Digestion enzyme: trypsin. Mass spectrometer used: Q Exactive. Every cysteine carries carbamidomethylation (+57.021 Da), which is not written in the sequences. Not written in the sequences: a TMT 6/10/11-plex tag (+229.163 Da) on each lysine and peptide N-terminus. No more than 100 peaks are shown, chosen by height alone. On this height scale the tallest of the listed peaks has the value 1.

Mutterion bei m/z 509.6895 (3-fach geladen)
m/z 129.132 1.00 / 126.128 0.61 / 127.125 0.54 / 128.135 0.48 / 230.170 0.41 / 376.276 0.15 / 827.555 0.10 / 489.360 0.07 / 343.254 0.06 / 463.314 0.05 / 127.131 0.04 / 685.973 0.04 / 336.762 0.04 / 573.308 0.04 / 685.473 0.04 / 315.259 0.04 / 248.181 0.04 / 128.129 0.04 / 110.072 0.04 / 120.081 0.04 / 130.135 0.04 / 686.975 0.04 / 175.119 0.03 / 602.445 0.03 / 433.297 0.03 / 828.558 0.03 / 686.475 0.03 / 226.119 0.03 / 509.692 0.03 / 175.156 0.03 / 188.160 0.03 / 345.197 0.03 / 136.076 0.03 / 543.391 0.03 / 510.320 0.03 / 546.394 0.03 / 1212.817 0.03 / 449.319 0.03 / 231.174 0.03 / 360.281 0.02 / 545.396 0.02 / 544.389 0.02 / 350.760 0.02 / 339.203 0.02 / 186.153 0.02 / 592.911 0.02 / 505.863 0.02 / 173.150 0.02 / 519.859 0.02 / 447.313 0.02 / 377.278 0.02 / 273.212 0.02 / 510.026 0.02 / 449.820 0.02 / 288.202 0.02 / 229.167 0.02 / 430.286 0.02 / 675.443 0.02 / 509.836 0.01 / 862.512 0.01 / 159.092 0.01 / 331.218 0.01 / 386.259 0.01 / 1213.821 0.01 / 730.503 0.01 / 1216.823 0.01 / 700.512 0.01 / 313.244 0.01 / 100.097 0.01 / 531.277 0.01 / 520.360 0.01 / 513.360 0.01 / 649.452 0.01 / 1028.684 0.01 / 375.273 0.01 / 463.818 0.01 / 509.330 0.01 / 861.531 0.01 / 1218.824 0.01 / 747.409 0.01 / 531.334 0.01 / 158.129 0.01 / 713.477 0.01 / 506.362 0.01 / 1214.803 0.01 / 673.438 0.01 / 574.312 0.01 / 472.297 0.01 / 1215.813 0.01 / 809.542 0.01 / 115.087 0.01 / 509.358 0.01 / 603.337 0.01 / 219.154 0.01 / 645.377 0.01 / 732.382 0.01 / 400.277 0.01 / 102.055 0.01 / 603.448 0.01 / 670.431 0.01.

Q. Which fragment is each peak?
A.
376.276,y1
489.360,y2
602.445,y3
730.503,y4
827.555,y5
592.911,y6++
343.254,b1
700.512,b2
350.760,b2++
463.314,b4++
519.859,b5++
713.477,y4-NH3
315.259,a1
509.692,precursor+++
339.203,int. PQL
230.170,whole tag
126.128,reporter
127.125,reporter
127.131,reporter
128.129,reporter
128.135,reporter
129.132,reporter
130.135,reporter
231.174,whole tag iso1
377.278,y1 iso1
463.818,b4++ iso1
510.026,precursor+++ iso1
520.360,b5++ iso1
603.448,y3 iso1
828.558,y5 iso1

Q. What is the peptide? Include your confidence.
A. LKPQLLK (99%)

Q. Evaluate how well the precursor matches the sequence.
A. The m/z calculates to 509.6915, so the error is -4.0 ppm.

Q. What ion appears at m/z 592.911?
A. The annotation at m/z 592.911 is y6++, which stands for the last 6 residues (KPQLLK), charge 2+.

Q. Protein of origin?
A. RNA helicase (ddx19a, B3DFU8), residues 91 to 97.